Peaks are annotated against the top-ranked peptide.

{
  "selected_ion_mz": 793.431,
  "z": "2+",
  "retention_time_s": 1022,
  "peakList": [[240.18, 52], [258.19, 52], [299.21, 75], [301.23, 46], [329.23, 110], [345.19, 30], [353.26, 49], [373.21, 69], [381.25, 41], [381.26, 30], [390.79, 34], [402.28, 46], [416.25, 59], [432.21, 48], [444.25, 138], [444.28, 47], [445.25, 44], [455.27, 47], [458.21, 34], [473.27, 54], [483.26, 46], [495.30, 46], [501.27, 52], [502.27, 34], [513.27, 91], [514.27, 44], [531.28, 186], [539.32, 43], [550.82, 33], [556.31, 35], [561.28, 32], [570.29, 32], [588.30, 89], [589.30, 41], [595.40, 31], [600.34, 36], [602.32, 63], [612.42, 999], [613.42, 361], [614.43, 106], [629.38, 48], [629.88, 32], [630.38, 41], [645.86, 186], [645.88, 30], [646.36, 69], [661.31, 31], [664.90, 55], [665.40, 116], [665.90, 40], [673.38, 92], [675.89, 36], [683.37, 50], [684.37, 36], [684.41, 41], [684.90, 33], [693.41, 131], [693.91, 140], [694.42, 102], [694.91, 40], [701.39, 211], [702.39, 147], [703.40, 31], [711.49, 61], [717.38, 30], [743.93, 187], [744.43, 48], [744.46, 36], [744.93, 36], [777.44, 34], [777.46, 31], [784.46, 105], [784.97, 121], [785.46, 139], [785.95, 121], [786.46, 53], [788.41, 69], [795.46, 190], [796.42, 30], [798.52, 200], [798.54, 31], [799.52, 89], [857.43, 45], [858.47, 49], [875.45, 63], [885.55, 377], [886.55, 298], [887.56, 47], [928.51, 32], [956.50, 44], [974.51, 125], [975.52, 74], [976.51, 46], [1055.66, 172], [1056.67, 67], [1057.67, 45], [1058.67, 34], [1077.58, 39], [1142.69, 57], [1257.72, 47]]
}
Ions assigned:
402.28,y3 +NLR
612.42,y5 +PI
711.49,y6 +V
798.52,y7 +S
885.55,y8 +S
1055.66,y10 +GI
1142.69,y11 +S
1257.72,y12 +N(+0.98)
743.93,y15 2+ +TGA
258.19,b3 +VTG
329.23,b4 +A
444.25,b5 +N(+0.98)
531.28,b6 +S
588.30,b7 +G
701.39,b8 +I
788.41,b9 +S
875.45,b10 +S
974.51,b11 +V
595.40,y5-NH3
240.18,b3-H2O
513.27,b6-H2O
570.29,b7-H2O
683.37,b8-H2O
857.43,b10-H2O
858.47,b10-NH3
956.50,b11-H2O
301.23,a4
416.25,a5
673.38,a8
693.41,y14 2+ or y6-H2O
784.46,precursor-H2O 2+
589.30,b7 isotope
613.42,y5 isotope
975.52,b11 isotope
1056.67,y10 isotope
Proposed peptide: VTGAN(+0.98)SGISSVPINLR
Posterior probability: 0.99
Mods: deamidation on N5 | Chemical formula: C67H116N20O24 | Theoretical neutral mass: 1584.8471 Da | Matched intensity: 54% | Bond coverage: 11 of 15 | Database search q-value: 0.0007 | Protein match: Vacuolar protein sorting-associated protein 1 (VPS1, P21576) | Protein positions: 150-165 | Taxon: Saccharomyces cerevisiae | Precursor neutral mass: 1584.847 Da

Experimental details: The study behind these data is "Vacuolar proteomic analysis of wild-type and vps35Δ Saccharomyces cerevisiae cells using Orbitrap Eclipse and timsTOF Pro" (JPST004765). In terms of species, the sample is from Saccharomyces cerevisiae. Sample details: strain: BY4741; material: isolated vacuoles; genotype: vps35 deletion; time: stationary phase. Proteins were digested with trypsin. Fragment m/z values are accurate only to about 0.5.